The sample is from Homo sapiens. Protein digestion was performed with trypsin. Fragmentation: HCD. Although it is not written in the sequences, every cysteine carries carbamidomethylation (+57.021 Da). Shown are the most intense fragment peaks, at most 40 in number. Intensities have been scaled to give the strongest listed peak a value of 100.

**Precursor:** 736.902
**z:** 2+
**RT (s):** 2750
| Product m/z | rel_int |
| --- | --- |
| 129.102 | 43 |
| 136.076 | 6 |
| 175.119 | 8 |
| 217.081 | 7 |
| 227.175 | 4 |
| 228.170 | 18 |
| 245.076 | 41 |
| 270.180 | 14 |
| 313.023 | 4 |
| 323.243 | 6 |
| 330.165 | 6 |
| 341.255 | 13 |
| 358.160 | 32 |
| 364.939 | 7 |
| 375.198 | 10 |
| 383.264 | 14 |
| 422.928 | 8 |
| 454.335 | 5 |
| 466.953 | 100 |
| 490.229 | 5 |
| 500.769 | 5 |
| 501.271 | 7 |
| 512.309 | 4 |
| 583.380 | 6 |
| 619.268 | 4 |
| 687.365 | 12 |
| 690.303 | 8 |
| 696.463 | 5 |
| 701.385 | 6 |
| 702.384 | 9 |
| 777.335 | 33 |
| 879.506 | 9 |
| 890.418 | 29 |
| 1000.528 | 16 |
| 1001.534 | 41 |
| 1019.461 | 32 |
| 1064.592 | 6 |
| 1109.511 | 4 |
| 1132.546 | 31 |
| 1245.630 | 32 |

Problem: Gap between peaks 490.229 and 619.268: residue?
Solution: The observed gap, 129.039, agrees with the residue mass of glutamate (E), 129.043.

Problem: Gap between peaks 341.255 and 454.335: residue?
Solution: They sit 113.080 apart, and that matches leucine or isoleucine (L/I) (residue mass 113.084).

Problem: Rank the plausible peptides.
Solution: VKLLEISAEDAER
Confidence: very high, 99%
Could also be: none

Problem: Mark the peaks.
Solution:
  175.119 y1
  228.170 b2
  323.243 b3-H2O
  330.165 EIS internal
  341.255 b3
  375.198 y3
  454.335 b4
  490.229 y4
  583.380 b5
  619.268 y5
  687.365 y12(2+)
  690.303 y6
  696.463 b6
  777.335 y7
  890.418 y8
  1019.461 y9
  1132.546 y10
  1245.630 y11

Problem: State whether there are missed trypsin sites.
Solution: 1, C-terminal to K2.

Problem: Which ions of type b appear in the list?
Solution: b2, b3, b4, b5 and b6.

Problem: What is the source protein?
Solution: Pre-mRNA-splicing factor SYF2 (SYF2, O95926), residues 98 to 110.

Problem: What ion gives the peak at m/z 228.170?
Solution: Ion: b2. m/z: 228.170. Corresponds to the first 2 residues (VK), charge 1+.